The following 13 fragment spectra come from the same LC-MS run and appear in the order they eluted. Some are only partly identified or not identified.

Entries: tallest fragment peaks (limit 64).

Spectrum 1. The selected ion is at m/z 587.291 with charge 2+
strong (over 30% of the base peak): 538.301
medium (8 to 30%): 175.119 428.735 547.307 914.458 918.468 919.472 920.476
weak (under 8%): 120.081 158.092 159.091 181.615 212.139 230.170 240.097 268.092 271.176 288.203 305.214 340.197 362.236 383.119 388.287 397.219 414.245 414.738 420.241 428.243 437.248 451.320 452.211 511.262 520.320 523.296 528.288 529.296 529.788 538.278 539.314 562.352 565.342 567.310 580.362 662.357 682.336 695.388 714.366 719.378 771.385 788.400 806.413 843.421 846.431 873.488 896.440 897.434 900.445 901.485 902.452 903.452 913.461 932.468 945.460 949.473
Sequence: [+304.2071]-GWNGS[+79.9663]LR
Estimated probability: 95%
Labelled peaks: 158.09 = y1-NH3, 159.09 = imm(W), 175.12 = y1, 271.18 = y2-NH3, 288.20 = y2, 305.21 = cleaved tag, 362.24 = b1, 414.25 = y4-H3PO4, 520.32 = a2, 528.29 = y5-H3PO4, 538.30 = p-H3PO4²⁺, 662.36 = b3, 714.37 = y6-H3PO4, 719.38 = b4, 788.40 = b5-H3PO4, 901.49 = b6-H3PO4

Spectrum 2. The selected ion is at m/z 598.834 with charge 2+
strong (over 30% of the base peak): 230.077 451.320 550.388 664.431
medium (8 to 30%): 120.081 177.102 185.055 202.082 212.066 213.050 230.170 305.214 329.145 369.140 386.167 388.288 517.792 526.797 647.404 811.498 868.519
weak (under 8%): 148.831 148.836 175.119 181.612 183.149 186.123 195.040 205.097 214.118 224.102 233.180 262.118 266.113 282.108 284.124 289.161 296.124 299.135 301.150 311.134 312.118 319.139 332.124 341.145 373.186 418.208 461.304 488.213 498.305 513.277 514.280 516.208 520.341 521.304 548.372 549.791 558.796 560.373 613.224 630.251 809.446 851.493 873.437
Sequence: [+42.0106]-ASQGFVNK[+304.2071]
Estimated probability: 15%
Lower-ranked matches: [+42.0106]-ASGQFVNK[+304.2071] [10%]
The order of two neighbouring residues is in doubt.
Labelled peaks for the first candidate: 120.08 = imm(F), 301.15 = a3, 305.21 = cleaved tag, 311.13 = b3-H2O, 312.12 = b3-NH3, 329.15 = b3, 369.14 = b4-NH3, 386.17 = b4, 418.21 = GFVN internal, 451.32 = y1, 516.21 = b5-NH3, 647.40 = y3-NH3, 664.43 = y3, 811.50 = y4, 851.49 = y5-NH3, 868.52 = y5

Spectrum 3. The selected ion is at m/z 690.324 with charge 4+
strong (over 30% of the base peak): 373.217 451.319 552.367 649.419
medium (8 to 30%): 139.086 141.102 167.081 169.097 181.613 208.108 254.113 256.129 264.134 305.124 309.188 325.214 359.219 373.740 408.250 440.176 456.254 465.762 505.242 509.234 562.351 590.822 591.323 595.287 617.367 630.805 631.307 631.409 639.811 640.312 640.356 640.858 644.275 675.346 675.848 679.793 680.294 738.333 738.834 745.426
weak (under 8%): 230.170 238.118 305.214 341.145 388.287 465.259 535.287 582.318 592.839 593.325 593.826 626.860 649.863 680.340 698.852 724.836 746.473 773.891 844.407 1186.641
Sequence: unknown

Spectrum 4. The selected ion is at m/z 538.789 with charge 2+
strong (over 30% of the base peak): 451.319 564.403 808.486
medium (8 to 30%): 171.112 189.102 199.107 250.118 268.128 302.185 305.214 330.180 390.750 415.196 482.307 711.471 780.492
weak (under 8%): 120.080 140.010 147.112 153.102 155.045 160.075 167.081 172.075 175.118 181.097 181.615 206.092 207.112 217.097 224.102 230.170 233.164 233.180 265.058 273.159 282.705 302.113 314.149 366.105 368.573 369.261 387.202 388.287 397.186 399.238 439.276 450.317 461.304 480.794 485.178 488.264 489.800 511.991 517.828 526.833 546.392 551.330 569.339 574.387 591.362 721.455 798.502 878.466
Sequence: none found

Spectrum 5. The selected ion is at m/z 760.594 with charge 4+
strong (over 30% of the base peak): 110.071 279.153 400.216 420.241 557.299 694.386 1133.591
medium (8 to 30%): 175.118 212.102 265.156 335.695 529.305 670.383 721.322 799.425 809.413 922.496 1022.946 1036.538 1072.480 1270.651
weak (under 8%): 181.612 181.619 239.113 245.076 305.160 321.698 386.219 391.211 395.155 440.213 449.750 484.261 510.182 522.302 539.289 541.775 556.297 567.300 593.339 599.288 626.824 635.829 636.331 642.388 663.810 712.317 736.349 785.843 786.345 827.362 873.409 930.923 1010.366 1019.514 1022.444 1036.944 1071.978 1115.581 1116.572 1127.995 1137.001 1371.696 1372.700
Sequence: no peptide assigned

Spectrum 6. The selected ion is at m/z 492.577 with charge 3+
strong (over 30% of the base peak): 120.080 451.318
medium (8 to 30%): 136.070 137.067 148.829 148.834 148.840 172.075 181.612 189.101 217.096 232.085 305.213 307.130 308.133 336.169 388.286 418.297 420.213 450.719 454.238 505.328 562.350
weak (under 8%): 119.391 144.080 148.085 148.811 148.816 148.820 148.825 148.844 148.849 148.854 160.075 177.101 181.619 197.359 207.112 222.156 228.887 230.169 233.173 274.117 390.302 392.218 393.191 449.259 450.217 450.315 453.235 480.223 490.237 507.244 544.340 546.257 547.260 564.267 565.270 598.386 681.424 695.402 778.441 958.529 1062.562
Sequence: none found

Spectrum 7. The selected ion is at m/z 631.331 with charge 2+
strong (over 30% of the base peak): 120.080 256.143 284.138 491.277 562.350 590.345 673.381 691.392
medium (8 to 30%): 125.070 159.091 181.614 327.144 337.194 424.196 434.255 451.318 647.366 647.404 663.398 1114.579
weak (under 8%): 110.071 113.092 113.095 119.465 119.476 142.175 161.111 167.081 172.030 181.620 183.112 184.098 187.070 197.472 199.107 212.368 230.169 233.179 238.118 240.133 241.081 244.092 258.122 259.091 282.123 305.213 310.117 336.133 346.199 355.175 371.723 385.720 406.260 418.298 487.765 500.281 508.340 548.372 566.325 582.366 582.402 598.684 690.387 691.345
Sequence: not identified

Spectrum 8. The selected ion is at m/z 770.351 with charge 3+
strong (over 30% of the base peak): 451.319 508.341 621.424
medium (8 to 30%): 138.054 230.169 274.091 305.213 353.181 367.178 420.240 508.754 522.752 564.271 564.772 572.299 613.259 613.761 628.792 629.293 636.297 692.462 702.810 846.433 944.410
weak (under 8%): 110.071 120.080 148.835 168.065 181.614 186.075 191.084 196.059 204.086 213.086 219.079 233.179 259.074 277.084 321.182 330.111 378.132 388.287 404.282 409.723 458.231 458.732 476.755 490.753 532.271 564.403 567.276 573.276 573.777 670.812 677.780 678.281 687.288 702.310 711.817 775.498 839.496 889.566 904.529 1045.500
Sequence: none found

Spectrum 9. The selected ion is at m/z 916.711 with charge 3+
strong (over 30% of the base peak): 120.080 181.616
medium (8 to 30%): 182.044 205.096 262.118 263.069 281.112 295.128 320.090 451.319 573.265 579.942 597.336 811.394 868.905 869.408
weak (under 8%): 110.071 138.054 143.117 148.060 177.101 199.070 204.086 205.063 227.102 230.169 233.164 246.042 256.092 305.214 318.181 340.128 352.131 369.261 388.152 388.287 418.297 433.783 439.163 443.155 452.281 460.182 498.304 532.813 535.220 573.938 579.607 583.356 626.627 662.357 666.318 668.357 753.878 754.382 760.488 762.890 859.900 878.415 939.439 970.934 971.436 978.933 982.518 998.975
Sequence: no reliable match

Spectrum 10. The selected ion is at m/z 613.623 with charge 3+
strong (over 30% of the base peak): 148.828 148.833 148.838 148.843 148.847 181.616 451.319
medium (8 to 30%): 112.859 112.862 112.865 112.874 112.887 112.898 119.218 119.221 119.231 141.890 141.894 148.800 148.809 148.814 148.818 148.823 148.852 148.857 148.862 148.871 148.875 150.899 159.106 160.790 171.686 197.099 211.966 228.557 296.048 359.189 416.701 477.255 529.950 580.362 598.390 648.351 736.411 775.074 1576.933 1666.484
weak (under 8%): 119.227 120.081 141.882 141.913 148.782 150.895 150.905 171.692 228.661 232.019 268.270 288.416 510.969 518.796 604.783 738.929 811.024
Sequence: no confident match

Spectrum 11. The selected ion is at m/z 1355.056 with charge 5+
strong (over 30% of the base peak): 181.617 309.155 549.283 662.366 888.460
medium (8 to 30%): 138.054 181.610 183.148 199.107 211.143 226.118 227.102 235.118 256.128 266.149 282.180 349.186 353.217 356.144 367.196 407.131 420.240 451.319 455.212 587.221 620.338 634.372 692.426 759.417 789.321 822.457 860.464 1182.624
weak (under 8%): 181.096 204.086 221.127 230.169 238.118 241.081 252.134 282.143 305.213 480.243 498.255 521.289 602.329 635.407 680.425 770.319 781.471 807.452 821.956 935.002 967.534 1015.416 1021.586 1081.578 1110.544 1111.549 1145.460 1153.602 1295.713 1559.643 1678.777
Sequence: no confident match

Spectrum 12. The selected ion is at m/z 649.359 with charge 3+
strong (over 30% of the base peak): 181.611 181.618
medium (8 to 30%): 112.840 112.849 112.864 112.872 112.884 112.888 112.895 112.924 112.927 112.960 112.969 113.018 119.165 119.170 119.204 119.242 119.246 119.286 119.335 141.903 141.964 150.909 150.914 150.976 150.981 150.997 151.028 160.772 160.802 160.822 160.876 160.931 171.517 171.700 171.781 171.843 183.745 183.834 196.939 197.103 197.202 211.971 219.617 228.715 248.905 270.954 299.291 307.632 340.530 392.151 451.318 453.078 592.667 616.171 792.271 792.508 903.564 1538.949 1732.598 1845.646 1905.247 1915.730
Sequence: no confident match

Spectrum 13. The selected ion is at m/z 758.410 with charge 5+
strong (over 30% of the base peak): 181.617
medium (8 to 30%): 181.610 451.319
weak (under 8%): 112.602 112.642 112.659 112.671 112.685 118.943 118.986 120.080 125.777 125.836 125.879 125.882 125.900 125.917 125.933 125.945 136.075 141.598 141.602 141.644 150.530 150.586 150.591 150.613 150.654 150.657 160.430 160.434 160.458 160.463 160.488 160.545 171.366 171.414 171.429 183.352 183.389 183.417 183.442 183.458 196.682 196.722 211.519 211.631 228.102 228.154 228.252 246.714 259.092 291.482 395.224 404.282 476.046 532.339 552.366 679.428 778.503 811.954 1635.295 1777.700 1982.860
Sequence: unidentified

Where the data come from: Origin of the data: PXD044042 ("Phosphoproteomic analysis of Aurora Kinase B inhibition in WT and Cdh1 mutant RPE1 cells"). The specimen is from Homo sapiens. Conditions of this sample: strain: RPE1; material: cells; tmt mix: wild type and Cdh1 mutant, barasertib and untreated. Digestion protease: trypsin. MS instrument: Orbitrap Eclipse | fragmentation: HCD.